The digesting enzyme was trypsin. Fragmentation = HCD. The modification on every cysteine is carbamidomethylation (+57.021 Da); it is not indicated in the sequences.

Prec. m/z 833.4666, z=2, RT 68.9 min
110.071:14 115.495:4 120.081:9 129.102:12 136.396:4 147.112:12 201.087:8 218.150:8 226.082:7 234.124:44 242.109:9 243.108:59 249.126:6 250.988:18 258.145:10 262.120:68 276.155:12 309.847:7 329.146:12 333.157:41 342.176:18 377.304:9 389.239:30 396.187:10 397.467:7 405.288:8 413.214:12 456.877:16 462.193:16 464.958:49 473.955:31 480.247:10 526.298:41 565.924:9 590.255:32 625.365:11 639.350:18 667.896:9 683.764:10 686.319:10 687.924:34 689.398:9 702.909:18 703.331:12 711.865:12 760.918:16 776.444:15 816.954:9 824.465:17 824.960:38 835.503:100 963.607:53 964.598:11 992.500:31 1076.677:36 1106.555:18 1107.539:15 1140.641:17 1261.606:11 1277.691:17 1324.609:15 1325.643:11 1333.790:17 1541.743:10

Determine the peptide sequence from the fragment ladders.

The neutral mass calculated from the precursor m/z 833.4666 and charge 2+ is 1664.919 Da.

Series: y; read from: C-terminus; start: water plus a proton (19.018):
y1 147.112: +128.094 = K
y2 276.155: +129.043 = E
y3 389.239: +113.084 = L/I
y4 526.298: +137.059 = H
y5 625.365: +99.067 = V
y7 835.503: +210.138 = a gap that fits L/I + P (order open)
y8 963.607: +128.104 = K
y9 1076.677: +113.070 = L/I
y11 1333.790: +257.113 = a gap that fits A + W, or E + Q (order open)
Delta mass, final y ion to intact peptide (MH+): 332.14 = unidentified residues

b fragments, read from the N-terminus, starting with one proton (1.007):
b2 262.120: +261.113 = a gap that fits F + N (order open)
b3 333.157: +71.037 = A
b4 462.193: +129.036 = E
b5 590.255: +128.062 = Q
b6 703.331: +113.076 = L/I
b 1140.641: +437.310 = unidentified residues
b 1277.691: +137.050 = H
Subtract the last b ion from the whole peptide (MH+, less water): 370.22 = unidentified residues

So far the sequence reads <gap 261.113>AEQLK<gap 210.138>VHLEK, with masses in place of the unread parts. L = Leu or Ile.

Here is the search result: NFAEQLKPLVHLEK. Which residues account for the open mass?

261.113 = NF (calculated 261.111)
210.138 = PL (calculated 210.137)
Calculated mass 1664.925 Da; observed 1664.919 Da.

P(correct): 99%
Matched peaks:
110.071: imm H
120.081: imm F
129.102: y1-18
147.112: y1
201.087: int. AE
234.124: a2
258.145: y2-18
262.120: b2
276.155: y2
329.146: int. AEQ
333.157: b3
389.239: y3
462.193: b4
526.298: y4
590.255: b5
625.365: y5
639.350: b11(2+)
686.319: b6-17
689.398: int. PLVHLE
702.909: y12(2+)
703.331: b6
776.444: y13(2+)
824.465: precursor-18(2+)
824.960: precursor-17(2+)
835.503: y7
963.607: y8
1076.677: y9
1140.641: b10
1277.691: b11
1333.790: y11